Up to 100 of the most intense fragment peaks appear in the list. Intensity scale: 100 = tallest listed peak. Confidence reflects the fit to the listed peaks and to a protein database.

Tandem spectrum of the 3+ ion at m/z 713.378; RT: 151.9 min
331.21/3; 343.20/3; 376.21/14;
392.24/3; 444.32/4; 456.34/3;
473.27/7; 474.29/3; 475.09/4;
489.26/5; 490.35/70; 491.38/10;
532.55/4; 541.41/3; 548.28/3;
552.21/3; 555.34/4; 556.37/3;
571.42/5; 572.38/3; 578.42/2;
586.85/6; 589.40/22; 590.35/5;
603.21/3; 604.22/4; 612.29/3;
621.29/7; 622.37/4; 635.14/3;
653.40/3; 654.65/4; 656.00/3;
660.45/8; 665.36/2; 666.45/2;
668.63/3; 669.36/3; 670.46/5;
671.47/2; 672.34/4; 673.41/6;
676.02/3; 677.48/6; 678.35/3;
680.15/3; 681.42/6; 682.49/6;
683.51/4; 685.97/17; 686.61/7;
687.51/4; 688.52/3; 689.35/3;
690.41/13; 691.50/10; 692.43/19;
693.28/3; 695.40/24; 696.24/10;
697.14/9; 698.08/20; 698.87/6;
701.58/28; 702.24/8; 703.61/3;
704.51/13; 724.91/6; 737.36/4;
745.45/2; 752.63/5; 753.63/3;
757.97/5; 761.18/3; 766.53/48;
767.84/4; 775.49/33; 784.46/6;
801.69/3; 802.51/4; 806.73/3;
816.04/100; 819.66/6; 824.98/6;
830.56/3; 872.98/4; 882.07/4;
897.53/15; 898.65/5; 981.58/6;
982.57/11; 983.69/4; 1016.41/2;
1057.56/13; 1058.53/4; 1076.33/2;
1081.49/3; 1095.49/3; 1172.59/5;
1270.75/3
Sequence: (+229.16)-ILVDNLC(+57.02)DM(+15.99)ETVNK(+229.16) - 99%
Modifications: a TMT 6/10/11-plex tag on the N-terminus, carbamidomethylation on C7, oxidation on M9 and a TMT 6/10/11-plex tag on K14; Formula: C85[13C]8H158N20[15N]2O30S2; Calculated monoisotopic mass: 2137.1165 Da; Explained intensity: 50%; Bonds covered: 13 of 13; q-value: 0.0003; Protein match: Protein phosphatase 1 regulatory subunit 12A (Ppp1r12a, Q9DBR7); Protein's organism: Mus musculus; Observed mass: 2137.112 Da; Residues the ladder does not order: none
Marked peaks:
  343.20 b1+
  376.21 y1+
  456.34 b2+
  473.27 y2-NH3+
  490.35 y2+
  491.38 y2+ M+1
  555.34 b3+
  589.40 y3+
  590.35 y3+ M+1
  621.29 y8++
  660.45 b9++
  670.46 b4+
  671.47 b4+ M+1
  673.41 y4-NH3+
  690.41 y4+
  766.53 b11-H2O++ or b5-H2O+
  775.49 b11++
  784.46 b5+
  816.04 b12-H2O++
  897.53 b6+
  1057.56 b7+
  1058.53 b7+ M+1
  1081.49 y7+
  1172.59 b8+

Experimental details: Biological source: Mus musculus. The peptides result from digestion with trypsin. These are CID spectra acquired on Orbitrap Fusion Lumos. Fragment m/z values are accurate only to about 0.5.